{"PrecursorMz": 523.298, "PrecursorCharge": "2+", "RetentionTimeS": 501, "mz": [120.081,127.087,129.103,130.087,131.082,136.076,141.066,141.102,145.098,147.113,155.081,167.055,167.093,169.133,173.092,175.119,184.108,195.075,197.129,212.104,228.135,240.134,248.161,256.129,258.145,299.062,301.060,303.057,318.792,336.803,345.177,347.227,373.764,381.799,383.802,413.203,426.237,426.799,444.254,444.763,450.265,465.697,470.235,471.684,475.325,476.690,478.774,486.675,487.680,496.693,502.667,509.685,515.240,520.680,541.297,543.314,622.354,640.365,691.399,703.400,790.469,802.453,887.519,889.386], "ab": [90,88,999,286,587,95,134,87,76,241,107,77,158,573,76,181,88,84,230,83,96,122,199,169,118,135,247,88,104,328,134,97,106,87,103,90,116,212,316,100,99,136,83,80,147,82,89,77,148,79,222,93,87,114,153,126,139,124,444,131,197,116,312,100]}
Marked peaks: 147.113 [y1 +K]; 248.161 [y2 +T]; 347.227 [y3 +V]; 475.325 [y4 +K]; 691.399 [y6 +SE]; 790.469 [y7 +V]; 887.519 [y8 +P]; 256.129 [b2 +[+57.0215]-TP]; 129.103 [y1-H2O]; 130.087 [y1-NH3]; 131.082 [a1]; 228.135 [a2]; 345.177 [int SEK]; 413.203 [int PVSE]; 541.297 [int PVSEK]; 640.365 [int PVSEKV]
Proposed peptide: [+57.0215]-TPVSEKVTK
ID confidence: good, 85%
Modifications: carbamidomethylation on the N-terminus; Molecular formula: C45H80N12O16; Calculated monoisotopic mass: 1044.5815 Da; Bond coverage: 7 of 8; Source protein: Albumin (ALB, P02769); Position in protein: 490-498; Order not fixed by the main ion series: S4-E5

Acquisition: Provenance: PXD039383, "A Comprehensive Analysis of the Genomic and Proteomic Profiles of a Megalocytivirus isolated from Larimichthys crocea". The sample was sourced from Megalocytivirus sp. The sample: strain: FD201807; material: supernatant of virus-infected cells; genome: OQ475017. The proteins had been digested by trypsin. Measured on Q Exactive HF (HCD).